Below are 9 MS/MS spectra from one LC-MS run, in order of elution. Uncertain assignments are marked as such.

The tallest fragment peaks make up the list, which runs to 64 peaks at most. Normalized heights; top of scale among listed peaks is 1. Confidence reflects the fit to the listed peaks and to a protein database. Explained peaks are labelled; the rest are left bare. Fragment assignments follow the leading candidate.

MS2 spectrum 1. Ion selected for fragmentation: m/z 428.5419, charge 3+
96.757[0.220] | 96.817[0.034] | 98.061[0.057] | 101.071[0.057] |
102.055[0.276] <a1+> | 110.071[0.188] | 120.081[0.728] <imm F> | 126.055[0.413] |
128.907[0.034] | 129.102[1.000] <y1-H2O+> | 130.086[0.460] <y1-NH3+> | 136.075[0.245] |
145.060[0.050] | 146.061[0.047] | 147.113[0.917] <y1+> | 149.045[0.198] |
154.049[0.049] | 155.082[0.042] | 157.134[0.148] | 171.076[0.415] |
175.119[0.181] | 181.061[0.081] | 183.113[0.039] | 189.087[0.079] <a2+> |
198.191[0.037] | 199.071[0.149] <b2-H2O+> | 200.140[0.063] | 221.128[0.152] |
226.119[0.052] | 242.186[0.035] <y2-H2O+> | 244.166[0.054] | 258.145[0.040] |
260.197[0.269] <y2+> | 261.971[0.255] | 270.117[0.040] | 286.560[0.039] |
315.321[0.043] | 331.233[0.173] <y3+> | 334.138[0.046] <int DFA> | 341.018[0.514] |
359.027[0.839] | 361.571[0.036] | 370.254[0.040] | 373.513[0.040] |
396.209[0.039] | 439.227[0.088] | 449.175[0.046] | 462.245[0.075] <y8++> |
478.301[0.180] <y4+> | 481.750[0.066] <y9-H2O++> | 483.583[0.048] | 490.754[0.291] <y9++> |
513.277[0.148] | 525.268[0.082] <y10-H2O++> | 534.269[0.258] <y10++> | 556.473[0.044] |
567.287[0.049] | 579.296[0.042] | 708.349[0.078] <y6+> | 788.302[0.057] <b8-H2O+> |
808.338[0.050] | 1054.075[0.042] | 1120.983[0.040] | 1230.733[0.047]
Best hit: ESSGSKDDFAIK
Reliability: high, 99%

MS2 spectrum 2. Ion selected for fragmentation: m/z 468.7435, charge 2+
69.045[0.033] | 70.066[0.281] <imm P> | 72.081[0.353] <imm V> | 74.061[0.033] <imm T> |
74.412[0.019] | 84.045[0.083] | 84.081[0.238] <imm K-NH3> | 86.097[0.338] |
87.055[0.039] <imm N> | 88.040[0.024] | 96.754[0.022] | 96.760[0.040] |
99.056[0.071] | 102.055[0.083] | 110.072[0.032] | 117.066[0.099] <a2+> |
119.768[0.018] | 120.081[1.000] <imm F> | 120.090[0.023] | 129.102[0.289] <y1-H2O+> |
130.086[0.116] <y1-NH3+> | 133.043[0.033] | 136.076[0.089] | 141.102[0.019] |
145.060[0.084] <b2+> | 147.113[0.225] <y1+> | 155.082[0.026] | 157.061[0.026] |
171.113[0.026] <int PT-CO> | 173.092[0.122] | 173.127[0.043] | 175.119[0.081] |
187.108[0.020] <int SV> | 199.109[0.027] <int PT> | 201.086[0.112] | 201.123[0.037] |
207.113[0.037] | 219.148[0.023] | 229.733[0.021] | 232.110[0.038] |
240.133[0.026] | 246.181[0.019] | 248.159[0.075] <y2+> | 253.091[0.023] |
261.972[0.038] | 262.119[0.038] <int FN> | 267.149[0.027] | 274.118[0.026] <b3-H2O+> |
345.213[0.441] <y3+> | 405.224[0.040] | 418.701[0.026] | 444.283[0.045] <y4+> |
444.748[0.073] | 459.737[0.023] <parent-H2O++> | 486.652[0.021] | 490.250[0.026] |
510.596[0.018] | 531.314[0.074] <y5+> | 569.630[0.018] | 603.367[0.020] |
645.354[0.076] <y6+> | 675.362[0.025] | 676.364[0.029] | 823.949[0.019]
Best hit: GSFNSVPTK
Reliability: high, 99%

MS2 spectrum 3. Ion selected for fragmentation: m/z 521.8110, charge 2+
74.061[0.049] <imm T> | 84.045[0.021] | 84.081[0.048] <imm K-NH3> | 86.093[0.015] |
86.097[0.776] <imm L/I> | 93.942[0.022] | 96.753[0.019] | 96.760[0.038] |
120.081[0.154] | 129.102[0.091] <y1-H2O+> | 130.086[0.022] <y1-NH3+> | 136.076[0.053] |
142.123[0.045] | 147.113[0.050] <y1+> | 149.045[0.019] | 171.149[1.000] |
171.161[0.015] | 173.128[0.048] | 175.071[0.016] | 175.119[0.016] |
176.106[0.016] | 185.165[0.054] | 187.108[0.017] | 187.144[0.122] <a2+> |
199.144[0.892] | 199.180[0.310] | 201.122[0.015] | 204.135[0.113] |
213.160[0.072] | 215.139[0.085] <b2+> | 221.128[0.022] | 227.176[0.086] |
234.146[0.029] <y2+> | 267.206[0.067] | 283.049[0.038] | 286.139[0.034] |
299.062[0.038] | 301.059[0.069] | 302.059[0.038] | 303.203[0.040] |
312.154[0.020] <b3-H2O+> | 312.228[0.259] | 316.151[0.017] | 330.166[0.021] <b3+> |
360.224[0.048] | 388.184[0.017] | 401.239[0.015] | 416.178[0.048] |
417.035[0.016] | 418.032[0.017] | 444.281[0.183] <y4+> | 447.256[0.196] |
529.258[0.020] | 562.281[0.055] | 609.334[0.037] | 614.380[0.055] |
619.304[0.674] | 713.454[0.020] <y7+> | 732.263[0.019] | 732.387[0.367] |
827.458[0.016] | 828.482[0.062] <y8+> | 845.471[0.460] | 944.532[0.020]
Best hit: ITDVAVPISK
Reliability: high, 99%
Probably co-isolated: VVLIGDSGVGK (2+, m/z 522.31): b2+ 199.144, y2+ 204.135, y3+ 303.203, b3+ 312.228, y4+ 360.224, y5+ 447.256, y6+ 562.281, y7+ 619.304, y8+ 732.387, y9+ 845.471

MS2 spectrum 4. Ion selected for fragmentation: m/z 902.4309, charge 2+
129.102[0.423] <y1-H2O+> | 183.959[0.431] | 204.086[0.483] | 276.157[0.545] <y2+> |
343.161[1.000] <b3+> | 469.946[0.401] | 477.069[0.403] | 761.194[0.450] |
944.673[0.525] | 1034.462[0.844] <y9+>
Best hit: LDNLQSVAQNC[Carbamidomethyl]ADVEK
Reliability: low, 60%
Competing matches: another sequence or form (low, 40%)

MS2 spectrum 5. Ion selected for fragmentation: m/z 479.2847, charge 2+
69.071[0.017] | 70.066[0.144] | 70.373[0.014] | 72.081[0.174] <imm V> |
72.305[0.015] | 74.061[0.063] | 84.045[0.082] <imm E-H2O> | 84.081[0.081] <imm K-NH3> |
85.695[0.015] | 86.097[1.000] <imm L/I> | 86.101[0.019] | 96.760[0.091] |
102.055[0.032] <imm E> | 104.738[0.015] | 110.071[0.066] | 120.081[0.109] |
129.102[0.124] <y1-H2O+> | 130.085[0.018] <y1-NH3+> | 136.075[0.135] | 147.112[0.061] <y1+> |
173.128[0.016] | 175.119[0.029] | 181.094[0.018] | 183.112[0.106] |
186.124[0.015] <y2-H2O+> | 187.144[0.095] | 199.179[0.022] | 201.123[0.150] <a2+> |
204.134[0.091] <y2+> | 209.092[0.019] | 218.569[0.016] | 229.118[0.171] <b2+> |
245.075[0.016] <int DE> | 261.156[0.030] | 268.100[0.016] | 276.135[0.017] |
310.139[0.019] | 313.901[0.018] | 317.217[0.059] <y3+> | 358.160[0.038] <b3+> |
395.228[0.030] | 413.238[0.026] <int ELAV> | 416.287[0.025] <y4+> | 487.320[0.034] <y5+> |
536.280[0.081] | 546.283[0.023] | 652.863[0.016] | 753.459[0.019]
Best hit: LDELAVIGK
Reliability: high, 99%

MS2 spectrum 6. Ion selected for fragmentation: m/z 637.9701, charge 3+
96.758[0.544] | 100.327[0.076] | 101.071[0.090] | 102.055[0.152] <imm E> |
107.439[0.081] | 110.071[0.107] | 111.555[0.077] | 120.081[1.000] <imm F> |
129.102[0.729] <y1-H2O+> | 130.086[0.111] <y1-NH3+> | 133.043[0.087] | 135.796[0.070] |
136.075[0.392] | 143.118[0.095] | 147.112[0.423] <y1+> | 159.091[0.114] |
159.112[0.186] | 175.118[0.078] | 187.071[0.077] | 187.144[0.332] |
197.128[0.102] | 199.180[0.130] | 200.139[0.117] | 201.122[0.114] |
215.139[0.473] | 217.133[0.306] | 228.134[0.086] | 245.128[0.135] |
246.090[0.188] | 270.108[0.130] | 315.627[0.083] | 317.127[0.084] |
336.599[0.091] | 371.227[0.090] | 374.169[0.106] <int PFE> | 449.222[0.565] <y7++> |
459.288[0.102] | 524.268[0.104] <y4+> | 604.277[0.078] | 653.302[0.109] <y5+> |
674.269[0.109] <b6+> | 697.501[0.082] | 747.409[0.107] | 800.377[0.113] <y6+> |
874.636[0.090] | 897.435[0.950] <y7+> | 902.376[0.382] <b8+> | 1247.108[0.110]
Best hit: DSKDNNLDIPFEFTEK
Reliability: fairly high, 90%

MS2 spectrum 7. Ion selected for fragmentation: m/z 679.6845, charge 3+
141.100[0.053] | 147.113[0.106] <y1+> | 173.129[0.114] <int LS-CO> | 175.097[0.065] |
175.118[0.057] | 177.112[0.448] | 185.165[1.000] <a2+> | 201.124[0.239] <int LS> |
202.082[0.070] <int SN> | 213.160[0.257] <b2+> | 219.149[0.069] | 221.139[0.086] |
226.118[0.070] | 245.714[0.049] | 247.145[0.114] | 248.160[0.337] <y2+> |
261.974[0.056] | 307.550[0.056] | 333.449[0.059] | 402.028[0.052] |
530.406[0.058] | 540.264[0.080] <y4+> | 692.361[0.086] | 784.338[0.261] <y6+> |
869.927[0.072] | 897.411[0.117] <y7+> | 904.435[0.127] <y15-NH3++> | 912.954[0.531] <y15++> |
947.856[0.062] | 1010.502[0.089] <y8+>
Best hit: VLSNEELNKLIEDYETK
Reliability: fairly high, 90%

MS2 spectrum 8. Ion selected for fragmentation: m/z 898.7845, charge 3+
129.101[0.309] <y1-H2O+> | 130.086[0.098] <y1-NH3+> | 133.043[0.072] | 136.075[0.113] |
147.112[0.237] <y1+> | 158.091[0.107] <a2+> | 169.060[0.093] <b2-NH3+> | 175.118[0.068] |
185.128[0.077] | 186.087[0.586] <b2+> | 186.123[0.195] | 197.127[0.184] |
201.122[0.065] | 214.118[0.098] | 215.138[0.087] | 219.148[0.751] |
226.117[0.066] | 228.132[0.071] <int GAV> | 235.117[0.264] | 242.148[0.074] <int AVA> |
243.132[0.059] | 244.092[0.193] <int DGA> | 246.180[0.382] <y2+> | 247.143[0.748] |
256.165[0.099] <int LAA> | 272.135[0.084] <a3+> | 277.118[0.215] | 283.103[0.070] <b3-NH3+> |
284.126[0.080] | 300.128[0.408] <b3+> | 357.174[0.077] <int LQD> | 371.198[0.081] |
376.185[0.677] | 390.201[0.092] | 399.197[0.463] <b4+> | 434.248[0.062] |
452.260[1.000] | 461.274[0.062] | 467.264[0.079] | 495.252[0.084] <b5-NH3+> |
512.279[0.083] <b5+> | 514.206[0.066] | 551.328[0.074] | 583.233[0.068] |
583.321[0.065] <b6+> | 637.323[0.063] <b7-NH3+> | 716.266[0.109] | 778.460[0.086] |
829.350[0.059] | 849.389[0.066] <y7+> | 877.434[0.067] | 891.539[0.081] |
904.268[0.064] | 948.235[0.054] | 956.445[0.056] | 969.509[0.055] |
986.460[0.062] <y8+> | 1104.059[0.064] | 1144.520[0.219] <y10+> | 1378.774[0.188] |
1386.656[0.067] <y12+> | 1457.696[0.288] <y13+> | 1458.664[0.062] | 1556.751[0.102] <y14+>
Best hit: NANVLAALQDGAVAELGTHDELMDVK
Reliability: high, 99%
Probably co-isolated: VFELPADETSDISDTALLNLVPHAK (3+, m/z 899.13): b2+ 247.143, b3+ 376.185, y4+ 452.260, y5+ 551.328, y8+ 891.539

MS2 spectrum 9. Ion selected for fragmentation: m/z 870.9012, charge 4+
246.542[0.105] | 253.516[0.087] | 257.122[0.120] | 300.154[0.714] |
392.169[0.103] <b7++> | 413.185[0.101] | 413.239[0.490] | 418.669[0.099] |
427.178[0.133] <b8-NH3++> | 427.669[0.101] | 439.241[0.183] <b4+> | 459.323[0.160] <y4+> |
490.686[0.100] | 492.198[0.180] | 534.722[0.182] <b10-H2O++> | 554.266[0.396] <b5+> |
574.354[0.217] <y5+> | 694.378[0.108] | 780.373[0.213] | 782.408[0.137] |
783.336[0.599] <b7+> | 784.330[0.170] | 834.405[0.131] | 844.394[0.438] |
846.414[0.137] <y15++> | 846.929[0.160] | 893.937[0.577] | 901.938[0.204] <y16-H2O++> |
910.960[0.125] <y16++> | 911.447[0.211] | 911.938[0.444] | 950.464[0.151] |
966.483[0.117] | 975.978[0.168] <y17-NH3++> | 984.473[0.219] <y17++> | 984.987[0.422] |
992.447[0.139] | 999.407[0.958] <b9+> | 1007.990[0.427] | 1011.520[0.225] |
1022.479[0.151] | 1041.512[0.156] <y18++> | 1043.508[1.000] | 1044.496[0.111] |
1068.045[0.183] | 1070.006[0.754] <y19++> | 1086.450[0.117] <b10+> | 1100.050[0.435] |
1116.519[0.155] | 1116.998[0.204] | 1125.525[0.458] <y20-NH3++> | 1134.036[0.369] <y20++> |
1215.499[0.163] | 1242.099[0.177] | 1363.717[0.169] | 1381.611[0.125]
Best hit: RAPNDNDSESQQGNFEEAETSMNELIDKLAK
Reliability: fairly high, 90%

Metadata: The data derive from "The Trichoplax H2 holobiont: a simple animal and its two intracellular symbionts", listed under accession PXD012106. The sample was taken from Trichoplax sp. H2. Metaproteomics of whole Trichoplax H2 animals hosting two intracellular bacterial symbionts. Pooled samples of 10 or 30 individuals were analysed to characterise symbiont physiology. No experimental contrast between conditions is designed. Sample conditions: material: whole animals. Proteolytic enzyme: trypsin. MS instrument: Q Exactive | fragmentation: HCD.